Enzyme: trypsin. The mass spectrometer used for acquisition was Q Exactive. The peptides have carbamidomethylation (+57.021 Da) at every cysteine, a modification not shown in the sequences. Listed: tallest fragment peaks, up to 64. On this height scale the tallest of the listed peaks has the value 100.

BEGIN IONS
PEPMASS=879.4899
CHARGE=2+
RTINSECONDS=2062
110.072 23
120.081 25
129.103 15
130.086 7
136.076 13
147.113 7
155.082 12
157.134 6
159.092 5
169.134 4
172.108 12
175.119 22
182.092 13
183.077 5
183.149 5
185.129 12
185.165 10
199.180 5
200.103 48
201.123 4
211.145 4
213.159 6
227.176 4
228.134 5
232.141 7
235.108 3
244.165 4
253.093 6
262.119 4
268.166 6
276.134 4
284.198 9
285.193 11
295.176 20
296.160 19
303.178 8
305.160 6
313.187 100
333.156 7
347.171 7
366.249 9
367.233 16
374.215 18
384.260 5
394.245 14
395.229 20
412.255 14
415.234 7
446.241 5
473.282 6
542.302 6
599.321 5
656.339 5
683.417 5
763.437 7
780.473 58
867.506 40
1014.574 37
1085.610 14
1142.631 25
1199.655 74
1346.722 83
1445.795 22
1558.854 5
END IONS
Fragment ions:
  175.119 y1 +R
  232.141 y2 +G
  303.178 y3 +A
  374.215 y4 +A
  473.282 y5 +V
  683.417 y7 +PL
  780.473 y8 +P
  867.506 y9 +S
  1014.574 y10 +F
  1085.610 y11 +A
  1142.631 y12 +G
  1199.655 y13 +G
  1346.722 y14 +F
  1445.795 y15 +V
  200.103 b2 +QA
  313.187 b3 +L
  412.255 b4 +V
  182.092 b2-H2O
  183.077 b2-NH3
  295.176 b3-H2O
  296.160 b3-NH3
  394.245 b4-H2O
  395.229 b4-NH3
  542.302 b5-NH3
  599.321 b6-NH3
  656.339 b7-NH3
  172.108 a2
  285.193 a3
  384.260 a4
  157.134 int AL-CO
  183.149 int PL-CO
  185.129 int AL
  185.165 int LV-CO
  211.145 int PL
  213.159 int LV
  235.108 int FS
  262.119 int FGG
  276.134 int GAF
  284.198 int ALV
  333.156 int FGGA
  120.081 imm(F)
Proposed peptide: QALVFGGAFSPPLVAAGR
Estimated confidence: very strong, 99%
Formula: C82H128N22O21
Calculated monoisotopic mass: 1756.9624 Da
Mass error: +1.6 ppm
Bond coverage: 15 of 17
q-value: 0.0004
Neutral mass: 1756.965 Da
Order not fixed by the main ion series: Q1-A2, P12-L13